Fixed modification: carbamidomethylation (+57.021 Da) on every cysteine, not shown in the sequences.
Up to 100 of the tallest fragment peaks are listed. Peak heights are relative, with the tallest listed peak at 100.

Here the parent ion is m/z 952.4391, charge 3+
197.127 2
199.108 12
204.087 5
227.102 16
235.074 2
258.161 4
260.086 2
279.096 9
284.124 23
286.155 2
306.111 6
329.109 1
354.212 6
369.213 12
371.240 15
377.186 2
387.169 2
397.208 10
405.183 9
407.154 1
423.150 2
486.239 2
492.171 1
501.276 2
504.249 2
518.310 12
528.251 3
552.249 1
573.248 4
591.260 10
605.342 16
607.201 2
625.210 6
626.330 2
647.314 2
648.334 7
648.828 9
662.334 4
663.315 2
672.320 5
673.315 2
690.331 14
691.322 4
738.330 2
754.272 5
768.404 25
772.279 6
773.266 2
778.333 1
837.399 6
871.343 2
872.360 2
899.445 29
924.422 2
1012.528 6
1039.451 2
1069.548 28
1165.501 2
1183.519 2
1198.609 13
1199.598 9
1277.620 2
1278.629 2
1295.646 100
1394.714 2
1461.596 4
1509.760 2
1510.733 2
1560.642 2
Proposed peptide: WVSM(+15.99)AVFSDGSYDVPEGLMYSFPVR
How sure: 99%
Close rivals: -
PTMs: oxidation on M4
Formula: C131H187N29O39S2
Precursor mass error: -1.0 ppm
Matched intensity: 83%
Backbone bonds with an ion: 18 of 24
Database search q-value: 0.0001
Measured neutral mass: 2854.295 Da
Order not shown by the fragments: W1-V2, S3-A5, G10-S11, P23-R25
Labelled peaks:
- y11, 1295.646
- y7, 899.445
- y9, 1069.548
- y6, 768.404
- int PEG, 284.124
- y5, 605.342
- int PE, 227.102
- y3, 371.240
- b6, 690.331
- y10, 1198.609
- int PE-CO, 199.108
- y4, 518.310
- b5, 591.260
- int PEGL, 397.208
- int VSM(+15.99)A, 405.183
- int YD, 279.096
- y11^2+, 648.334
- y3-NH3, 354.212
- int SM(+15.99)A, 306.111
- y8, 1012.528
- b7, 837.399
- b6-H2O, 672.320
- a6, 662.334
- b13, 1461.596
- a2, 258.161
- b5-H2O, 573.248
- int PEGLM, 528.251
- b6-CH4SO, 626.330
- b11-H2O, 1165.501
- y12, 1394.714
- y11-NH3, 1278.629
- y11-H2O, 1277.620
- b8, 924.422
- b9, 1039.451
- int SM(+15.99), 235.074
- int DGSY, 423.150
- b11, 1183.519
- b2, 286.155
- int VP, 197.127
- int SDG, 260.086
- y4-NH3, 501.276
- y13, 1509.760
- int FSDG, 407.154

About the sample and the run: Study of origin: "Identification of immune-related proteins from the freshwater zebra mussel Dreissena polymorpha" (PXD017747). The sample originates from Dreissena polymorpha. The protease here was trypsin. The mass spectrometer used for acquisition was Q Exactive HF.